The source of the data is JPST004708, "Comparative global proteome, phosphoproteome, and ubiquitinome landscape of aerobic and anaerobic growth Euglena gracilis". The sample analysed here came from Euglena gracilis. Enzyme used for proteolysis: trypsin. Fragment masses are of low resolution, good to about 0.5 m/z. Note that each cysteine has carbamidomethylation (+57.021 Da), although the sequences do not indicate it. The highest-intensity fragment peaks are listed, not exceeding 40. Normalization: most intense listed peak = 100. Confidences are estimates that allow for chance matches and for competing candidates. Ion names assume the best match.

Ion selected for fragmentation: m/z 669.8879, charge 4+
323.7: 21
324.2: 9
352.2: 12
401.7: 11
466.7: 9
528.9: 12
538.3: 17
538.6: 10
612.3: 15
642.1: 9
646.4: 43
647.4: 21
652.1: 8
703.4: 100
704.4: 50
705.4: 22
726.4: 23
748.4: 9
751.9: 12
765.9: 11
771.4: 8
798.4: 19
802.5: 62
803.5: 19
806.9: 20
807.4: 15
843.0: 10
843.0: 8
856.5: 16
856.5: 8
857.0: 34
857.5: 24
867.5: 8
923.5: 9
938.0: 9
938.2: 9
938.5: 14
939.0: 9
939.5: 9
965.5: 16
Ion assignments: 323.7: y5^2 | 352.2: y6^2 | 401.7: y7^2 | 612.3: b6 | 646.4: y5 | 647.4: y5 M+1 | 703.4: y6 | 704.4: y6 M+1 | 726.4: b7 | 802.5: y7 | 803.5: y7 M+1 | 806.9: b15^2 | 857.0: b16^2 | 938.0: b17^2 | 965.5: y8
Ranking: {"AAIEKVNGM[Oxidation]LLKSLQVYVGPFVKR": 0.90}
Error: +1.1 ppm; Bonds covered: 7 of 23; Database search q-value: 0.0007; Observed mass: 2675.522 Da; Order taken from the database: A1-V6, G8-Q15, P20-R24